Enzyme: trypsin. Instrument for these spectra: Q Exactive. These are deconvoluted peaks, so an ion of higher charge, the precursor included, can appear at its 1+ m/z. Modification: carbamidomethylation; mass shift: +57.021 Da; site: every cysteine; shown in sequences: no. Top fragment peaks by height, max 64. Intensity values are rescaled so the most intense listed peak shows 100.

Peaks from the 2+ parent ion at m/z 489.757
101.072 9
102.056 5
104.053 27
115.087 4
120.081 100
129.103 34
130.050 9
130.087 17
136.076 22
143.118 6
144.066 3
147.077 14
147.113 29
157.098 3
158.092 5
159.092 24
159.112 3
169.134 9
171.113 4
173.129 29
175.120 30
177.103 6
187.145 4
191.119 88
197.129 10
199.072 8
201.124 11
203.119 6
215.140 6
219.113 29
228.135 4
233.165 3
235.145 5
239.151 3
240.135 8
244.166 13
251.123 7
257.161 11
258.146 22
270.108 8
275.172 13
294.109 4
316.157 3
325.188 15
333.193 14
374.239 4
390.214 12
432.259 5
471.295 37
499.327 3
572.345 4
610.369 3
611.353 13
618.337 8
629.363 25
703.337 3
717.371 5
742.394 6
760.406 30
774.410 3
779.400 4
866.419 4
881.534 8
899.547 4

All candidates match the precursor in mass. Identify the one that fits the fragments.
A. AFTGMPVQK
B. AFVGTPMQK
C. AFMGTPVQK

AFMGTPVQK, listed as C.

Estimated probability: 0.99
Matched peaks: imm F 120.081, a(2) 191.119, y(4) 471.295, y(1)-H2O 129.103, y(7) 760.406, b(2) 219.113, y(1) 147.113, imm M 104.053, y(6) 629.363, y(2)-NH3 258.146, y(1)-NH3 130.087, internal PVQ 325.188, y(6)-H2O 611.353, y(2) 275.172, y(2)-H2O 257.161, internal PV 197.129, internal PV-CO 169.134, imm Q 101.072, y(7)-H2O 742.394, internal VQ 228.135, y(5) 572.345, y(3) 374.239